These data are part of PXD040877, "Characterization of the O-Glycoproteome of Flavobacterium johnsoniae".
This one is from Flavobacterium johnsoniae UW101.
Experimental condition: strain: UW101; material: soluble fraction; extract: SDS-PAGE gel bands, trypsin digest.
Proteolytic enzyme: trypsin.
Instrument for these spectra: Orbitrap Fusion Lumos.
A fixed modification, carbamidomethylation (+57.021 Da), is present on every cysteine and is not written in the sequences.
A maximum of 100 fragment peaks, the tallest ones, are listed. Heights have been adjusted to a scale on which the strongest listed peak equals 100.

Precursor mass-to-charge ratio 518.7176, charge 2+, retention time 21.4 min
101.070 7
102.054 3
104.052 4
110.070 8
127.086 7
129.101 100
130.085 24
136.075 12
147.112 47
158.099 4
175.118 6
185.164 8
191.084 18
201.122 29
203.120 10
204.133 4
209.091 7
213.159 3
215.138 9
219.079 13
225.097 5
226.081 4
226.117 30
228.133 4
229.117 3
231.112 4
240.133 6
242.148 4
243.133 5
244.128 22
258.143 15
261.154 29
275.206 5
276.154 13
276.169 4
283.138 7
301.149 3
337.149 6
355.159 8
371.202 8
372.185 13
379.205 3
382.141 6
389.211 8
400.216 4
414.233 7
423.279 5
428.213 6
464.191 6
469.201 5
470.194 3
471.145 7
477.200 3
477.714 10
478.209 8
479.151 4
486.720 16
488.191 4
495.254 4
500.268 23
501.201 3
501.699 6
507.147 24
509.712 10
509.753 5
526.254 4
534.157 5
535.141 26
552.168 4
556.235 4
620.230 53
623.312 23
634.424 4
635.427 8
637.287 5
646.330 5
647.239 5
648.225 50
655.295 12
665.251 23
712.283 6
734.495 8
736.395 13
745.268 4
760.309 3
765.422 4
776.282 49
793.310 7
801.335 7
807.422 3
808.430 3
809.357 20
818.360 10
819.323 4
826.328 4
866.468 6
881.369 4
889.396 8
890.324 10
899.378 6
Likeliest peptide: M[+15.9949]AYEIQNK and an aluminium ion in place of three protons (+23.958 Da), position not fixed by the fragments
How sure: very likely, 90%
Also possible: -
Matched peaks: 147.112 (y1), 261.154 (y2), 389.211 (y3), 655.295 (y5), 818.360 (y6), 889.396 (y7), 219.079 (b2), 382.141 (b3), 535.141 (b4), 648.225 (b5), 776.282 (b6), 890.324 (b7), 129.101 (y1-H2O), 130.085 (y1-NH3), 244.128 (y2-NH3), 371.202 (y3-H2O), 372.185 (y3-NH3), 637.287 (y5-H2O), 801.335 (y6-NH3), 471.145 (b4-CH4SO), 712.283 (b6-CH4SO), 826.328 (b7-CH4SO), 191.084 (a2), 507.147 (a4), 620.230 (a5), 486.720 (parent-CH4SO++), 509.712 (parent-H2O++), 101.070 (Q immonium), 104.052 (M immonium), 136.075 (Y immonium)